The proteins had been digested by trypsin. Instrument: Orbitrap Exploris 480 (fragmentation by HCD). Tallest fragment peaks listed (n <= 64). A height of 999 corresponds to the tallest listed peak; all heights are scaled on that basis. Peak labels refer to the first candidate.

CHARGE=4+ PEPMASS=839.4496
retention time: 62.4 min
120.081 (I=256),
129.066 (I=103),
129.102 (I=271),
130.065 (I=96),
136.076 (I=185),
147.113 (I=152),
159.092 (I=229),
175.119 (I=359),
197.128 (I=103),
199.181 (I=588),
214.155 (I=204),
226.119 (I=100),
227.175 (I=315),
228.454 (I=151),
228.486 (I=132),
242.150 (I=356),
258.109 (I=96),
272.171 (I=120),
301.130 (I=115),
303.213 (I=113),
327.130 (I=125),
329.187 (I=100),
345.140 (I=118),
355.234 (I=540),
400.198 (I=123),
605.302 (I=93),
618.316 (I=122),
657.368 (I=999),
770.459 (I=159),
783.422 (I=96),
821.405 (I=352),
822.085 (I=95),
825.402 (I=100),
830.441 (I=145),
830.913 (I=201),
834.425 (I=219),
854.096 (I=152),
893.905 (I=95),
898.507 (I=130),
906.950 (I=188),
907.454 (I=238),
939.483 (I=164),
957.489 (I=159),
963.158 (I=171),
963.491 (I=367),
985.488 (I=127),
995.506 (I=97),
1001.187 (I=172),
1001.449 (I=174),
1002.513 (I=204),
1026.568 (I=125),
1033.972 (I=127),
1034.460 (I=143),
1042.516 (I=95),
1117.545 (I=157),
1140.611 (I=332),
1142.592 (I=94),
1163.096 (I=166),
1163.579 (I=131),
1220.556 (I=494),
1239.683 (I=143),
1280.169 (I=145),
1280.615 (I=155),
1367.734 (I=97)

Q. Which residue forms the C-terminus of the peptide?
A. Arginine, symbol R.

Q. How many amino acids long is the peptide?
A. Residue count: 31.

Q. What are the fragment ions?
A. y1 (175.119); y2 (303.213); y5 (657.368); y5^2+ (329.187); y6 (770.459); y7 (898.507); y8 (1026.568); y9 (1140.611); y10 (1239.683); y11 (1367.734); y17^2+ (985.488); y21^2+ (1163.096); y22^3+ (821.405); y26^3+ (939.483); y27^3+ (963.158); b2 (227.175); b3 (355.234); a2 (199.181); internal-AG (129.066); internal-LQ-CO (214.155); internal-PQ (226.119); internal-LQ (242.150); internal-QE (258.109); y27^3+ 13C (963.491)

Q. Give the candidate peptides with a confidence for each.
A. LLQIAGISPHGNALGASMQQQVNQQIPQEKR
Assignment confidence: 0.99
Other contenders: none

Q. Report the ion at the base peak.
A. m/z: 657.368 | Ion: y5 | Description: the last 5 residues (PQEKR), charge 1+

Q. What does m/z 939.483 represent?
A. The identity of the m/z 939.483 peak is y26^3+: the last 26 residues (GISPHGNALGASMQQQVNQQIPQEKR), charge 3+.

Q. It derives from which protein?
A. ATP-dependent clpX-like chaperone, mitochondrial (CLPX, O76031), residues 240 to 270.